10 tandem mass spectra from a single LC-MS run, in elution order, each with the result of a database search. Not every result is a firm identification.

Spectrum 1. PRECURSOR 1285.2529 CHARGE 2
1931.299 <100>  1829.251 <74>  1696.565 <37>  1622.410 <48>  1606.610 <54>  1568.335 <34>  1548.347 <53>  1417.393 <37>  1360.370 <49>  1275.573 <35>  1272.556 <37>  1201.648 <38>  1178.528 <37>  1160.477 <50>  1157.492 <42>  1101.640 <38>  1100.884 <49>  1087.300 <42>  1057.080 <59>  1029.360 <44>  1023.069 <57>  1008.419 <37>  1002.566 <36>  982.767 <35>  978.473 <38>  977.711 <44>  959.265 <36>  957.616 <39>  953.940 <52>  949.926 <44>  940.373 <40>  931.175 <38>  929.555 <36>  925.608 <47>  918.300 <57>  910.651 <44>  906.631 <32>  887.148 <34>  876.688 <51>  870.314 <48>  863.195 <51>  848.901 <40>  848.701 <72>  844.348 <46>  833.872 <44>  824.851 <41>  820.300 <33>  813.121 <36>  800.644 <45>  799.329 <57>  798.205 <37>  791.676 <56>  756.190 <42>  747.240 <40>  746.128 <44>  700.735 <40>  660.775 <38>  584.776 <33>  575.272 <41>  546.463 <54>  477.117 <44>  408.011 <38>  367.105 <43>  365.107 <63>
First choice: none found
Neutral mass: 2568.491 Da

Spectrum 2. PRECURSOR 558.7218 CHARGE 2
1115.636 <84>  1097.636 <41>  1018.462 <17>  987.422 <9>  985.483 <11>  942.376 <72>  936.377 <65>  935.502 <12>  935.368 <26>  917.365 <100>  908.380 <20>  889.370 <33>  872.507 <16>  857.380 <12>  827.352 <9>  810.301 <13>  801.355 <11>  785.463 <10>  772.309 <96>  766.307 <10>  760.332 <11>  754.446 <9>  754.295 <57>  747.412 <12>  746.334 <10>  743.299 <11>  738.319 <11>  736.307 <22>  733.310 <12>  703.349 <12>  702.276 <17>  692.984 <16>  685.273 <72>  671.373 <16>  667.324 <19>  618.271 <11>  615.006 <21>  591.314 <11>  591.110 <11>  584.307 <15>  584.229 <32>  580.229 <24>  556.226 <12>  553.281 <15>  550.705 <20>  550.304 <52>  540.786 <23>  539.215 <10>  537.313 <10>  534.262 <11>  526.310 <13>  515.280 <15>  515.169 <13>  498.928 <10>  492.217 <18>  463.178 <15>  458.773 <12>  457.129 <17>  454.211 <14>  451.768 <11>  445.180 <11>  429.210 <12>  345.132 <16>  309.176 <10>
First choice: unassigned
Neutral mass: 1115.429 Da

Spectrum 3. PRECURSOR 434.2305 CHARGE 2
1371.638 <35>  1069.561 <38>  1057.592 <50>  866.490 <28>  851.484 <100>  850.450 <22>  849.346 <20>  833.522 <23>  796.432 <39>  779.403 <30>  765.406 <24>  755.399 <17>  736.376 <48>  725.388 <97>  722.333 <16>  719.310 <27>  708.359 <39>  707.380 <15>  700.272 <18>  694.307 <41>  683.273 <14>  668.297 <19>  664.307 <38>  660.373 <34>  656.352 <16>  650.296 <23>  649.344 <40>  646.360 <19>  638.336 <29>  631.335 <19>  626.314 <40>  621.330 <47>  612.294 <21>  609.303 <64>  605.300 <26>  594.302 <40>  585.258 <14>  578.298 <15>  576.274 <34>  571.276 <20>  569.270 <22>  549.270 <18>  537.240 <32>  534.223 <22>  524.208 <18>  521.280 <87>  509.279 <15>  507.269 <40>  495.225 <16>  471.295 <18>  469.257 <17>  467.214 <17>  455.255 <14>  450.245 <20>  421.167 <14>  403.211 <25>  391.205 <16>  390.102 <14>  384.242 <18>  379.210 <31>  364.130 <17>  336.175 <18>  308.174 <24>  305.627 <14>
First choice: AAVAHAQSL
Reliability: almost certain, 98%
Formula: C37H62N12O12 | Theoretical neutral mass: 866.4610 Da | Explained intensity: 32% | Neutral mass: 866.446 Da
Peaks accounted for: 626.31 -> y6; 725.39 -> y7; 796.43 -> y8; 450.25 -> b5; 521.28 -> b6; 649.34 -> b7; 736.38 -> b8; 609.30 -> y6-NH3; 707.38 -> y7-H2O; 708.36 -> y7-NH3; 779.40 -> y8-NH3; 631.34 -> b7-H2O; 308.17 -> int(VAH); 379.21 -> int(AVAH)

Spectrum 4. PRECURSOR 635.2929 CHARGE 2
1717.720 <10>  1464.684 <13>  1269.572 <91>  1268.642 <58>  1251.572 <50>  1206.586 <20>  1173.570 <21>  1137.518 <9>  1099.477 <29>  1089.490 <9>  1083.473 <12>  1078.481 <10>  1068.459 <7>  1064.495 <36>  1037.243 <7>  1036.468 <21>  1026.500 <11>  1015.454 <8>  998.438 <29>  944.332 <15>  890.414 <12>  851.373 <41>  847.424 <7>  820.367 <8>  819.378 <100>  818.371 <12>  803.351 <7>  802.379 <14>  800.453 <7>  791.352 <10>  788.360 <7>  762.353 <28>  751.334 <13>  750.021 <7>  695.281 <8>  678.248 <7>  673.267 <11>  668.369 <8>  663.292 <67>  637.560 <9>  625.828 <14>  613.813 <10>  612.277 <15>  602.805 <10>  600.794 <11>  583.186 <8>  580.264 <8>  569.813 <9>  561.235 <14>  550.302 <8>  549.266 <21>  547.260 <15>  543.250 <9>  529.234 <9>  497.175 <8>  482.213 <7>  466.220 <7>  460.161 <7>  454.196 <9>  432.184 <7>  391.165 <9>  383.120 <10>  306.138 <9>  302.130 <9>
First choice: no confident match
Neutral mass: 1268.571 Da

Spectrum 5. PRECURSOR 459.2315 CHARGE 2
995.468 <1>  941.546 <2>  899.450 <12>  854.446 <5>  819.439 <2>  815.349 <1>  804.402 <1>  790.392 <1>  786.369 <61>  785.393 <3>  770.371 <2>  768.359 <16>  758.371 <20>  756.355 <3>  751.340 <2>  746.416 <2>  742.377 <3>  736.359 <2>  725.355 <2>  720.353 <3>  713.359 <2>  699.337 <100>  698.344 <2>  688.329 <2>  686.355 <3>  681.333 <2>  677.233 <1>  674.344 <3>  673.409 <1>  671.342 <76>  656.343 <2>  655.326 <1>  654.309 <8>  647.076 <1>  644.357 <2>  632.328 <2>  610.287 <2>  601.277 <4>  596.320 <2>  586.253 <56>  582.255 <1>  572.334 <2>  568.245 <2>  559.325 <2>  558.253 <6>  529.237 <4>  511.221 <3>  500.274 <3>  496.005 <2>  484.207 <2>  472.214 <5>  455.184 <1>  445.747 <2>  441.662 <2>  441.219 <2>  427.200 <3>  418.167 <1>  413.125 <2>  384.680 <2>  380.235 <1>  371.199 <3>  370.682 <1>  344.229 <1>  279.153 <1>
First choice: REGEGGLSL
Reliability: highly likely, 95%
Formula: C37H64N12O15 | Theoretical neutral mass: 916.4614 Da | Explained intensity: 76% | Neutral mass: 916.448 Da
Peaks accounted for: 632.33 -> y7; 472.21 -> b4; 529.24 -> b5; 586.25 -> b6; 699.34 -> b7; 786.37 -> b8; 455.18 -> b4-NH3; 511.22 -> b5-H2O; 568.25 -> b6-H2O; 681.33 -> b7-H2O; 768.36 -> b8-H2O; 384.68 -> b8-H2O^2; 558.25 -> a6; 671.34 -> a7; 758.37 -> a8

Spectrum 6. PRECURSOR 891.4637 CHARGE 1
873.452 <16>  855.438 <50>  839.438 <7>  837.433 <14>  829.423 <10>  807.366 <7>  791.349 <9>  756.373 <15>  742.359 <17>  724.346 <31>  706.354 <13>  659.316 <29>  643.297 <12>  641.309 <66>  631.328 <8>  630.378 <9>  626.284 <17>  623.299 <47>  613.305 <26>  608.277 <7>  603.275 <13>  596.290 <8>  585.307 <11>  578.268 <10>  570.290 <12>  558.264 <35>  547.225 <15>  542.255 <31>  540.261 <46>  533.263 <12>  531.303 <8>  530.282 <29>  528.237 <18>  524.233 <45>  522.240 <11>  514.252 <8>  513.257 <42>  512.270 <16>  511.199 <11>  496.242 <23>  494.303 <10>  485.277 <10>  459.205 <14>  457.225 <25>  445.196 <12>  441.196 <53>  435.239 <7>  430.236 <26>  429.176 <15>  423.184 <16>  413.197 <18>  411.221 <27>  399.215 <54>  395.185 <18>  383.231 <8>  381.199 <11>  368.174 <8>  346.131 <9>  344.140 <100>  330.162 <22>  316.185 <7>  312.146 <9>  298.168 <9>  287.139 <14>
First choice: VEDLTTTL
Reliability: highly likely, 90%
Formula: C38H66N8O16 | Theoretical neutral mass: 890.4597 Da | Explained intensity: 33% | Neutral mass: 890.456 Da
Peaks accounted for: 435.24 -> y4; 344.14 -> b3; 457.23 -> b4; 558.26 -> b5; 659.32 -> b6; 316.19 -> y3-H2O; 540.26 -> b5-H2O; 641.31 -> b6-H2O; 742.36 -> b7-H2O; 530.28 -> a5; 631.33 -> a6; 873.45 -> p-H2O; 312.15 -> int(DLT-H2O); 330.16 -> int(DLT); 459.21 -> int(EDLT)

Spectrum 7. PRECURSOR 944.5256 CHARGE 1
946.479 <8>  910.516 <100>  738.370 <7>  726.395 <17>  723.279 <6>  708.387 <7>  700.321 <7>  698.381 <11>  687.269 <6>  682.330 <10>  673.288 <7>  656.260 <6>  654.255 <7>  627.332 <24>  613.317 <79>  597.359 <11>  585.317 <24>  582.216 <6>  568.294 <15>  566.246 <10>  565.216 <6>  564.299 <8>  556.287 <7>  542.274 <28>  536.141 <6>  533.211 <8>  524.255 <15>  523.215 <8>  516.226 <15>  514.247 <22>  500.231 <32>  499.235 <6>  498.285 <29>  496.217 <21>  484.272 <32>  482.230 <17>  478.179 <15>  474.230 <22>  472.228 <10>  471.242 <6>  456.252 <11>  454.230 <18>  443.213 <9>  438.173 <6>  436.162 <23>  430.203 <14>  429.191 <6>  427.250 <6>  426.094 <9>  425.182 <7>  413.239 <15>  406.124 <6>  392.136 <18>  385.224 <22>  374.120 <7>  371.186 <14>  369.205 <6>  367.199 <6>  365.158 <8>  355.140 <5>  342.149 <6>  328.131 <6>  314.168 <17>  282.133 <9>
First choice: IEAVEAISL
Reliability: highly likely, 90%
Formula: C42H73N9O15 | Theoretical neutral mass: 943.5226 Da | Explained intensity: 22% | Neutral mass: 943.518 Da
Peaks accounted for: 314.17 -> b3; 413.24 -> b4; 542.27 -> b5; 613.32 -> b6; 726.40 -> b7; 524.26 -> b5-H2O; 708.39 -> b7-H2O; 585.32 -> a6

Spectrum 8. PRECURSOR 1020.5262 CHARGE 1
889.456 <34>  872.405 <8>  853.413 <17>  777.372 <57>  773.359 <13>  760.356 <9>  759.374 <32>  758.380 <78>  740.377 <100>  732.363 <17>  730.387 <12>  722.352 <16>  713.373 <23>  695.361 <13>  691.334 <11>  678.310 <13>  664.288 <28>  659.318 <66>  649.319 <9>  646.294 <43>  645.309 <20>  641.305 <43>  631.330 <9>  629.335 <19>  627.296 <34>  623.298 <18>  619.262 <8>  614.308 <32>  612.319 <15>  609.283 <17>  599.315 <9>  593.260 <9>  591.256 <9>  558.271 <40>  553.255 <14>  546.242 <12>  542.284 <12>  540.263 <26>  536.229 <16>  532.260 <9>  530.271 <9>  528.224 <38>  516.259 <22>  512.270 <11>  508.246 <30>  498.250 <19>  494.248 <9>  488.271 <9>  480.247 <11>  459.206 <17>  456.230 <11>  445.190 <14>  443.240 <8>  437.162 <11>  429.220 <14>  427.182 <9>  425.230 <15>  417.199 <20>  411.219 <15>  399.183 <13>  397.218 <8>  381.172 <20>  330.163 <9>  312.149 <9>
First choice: LESLDTVML
Reliability: highly likely, 95%
Formula: C44H77N9O16S | Theoretical neutral mass: 1019.5209 Da | Explained intensity: 36% | Neutral mass: 1019.519 Da
Peaks accounted for: 330.16 -> b3; 443.24 -> b4; 558.27 -> b5; 659.32 -> b6; 758.38 -> b7; 425.23 -> b4-H2O; 540.26 -> b5-H2O; 641.31 -> b6-H2O; 740.38 -> b7-H2O; 530.27 -> a5; 631.33 -> a6; 730.39 -> a7; 417.20 -> int(SLDT); 445.19 -> int(ESLD); 759.37 -> b7 iso1

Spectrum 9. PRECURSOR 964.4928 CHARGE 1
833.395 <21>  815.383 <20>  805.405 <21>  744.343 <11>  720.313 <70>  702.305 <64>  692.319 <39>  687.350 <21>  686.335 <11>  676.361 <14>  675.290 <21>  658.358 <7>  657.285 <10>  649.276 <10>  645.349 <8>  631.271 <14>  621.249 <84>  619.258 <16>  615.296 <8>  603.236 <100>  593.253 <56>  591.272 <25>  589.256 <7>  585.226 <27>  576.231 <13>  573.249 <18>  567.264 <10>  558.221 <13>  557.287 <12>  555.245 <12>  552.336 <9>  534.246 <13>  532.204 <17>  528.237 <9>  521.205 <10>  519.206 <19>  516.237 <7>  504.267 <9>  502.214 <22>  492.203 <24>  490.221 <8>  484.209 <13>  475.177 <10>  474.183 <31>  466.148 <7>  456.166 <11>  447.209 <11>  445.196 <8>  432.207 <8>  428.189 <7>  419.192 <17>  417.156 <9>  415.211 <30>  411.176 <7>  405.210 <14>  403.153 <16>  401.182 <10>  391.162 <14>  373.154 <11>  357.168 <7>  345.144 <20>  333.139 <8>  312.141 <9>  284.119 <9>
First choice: TEADGFVLL
Reliability: highly likely, 95%
Formula: C44H69N9O15 | Theoretical neutral mass: 963.4913 Da | Explained intensity: 47% | Neutral mass: 963.486 Da
Peaks accounted for: 417.16 -> b4; 474.18 -> b5; 621.25 -> b6; 720.31 -> b7; 833.40 -> b8; 645.35 -> y6-H2O; 456.17 -> b5-H2O; 603.24 -> b6-H2O; 702.31 -> b7-H2O; 815.38 -> b8-H2O; 593.25 -> a6; 692.32 -> a7; 805.41 -> a8; 391.16 -> int(ADGF); 419.19 -> int(DGFV)

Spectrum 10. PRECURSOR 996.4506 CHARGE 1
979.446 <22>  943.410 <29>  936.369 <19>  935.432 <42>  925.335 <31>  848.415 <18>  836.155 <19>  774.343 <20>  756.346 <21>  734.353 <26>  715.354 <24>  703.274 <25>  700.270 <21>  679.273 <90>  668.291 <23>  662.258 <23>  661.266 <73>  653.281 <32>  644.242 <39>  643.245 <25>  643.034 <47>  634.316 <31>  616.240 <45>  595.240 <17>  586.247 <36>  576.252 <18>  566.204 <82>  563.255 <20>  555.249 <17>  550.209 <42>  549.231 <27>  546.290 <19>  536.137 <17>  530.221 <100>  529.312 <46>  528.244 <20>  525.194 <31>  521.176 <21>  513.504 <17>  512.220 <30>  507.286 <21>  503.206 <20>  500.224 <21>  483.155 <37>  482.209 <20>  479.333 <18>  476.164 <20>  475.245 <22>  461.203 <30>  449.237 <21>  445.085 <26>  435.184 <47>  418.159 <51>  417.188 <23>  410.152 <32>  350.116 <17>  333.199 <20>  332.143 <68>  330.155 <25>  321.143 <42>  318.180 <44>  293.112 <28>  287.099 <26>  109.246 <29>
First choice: SEIMSMIW
Reliability: highly likely, 95%
Formula: C44H69N9O13S2 | Theoretical neutral mass: 995.4456 Da | Explained intensity: 21% | Neutral mass: 995.443 Da
Peaks accounted for: 318.18 -> y2; 330.16 -> b3; 461.20 -> b4; 679.27 -> b6; 530.22 -> b5-H2O; 661.27 -> b6-H2O; 774.34 -> b7-H2O; 350.12 -> int(MSM); 662.26 -> b6-H2O iso1

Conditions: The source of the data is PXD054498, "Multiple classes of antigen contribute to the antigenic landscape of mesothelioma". organism=Homo sapiens. These peptides were analyzed without prior protease digestion. MS used: Bruker Daltonics timsTOF series.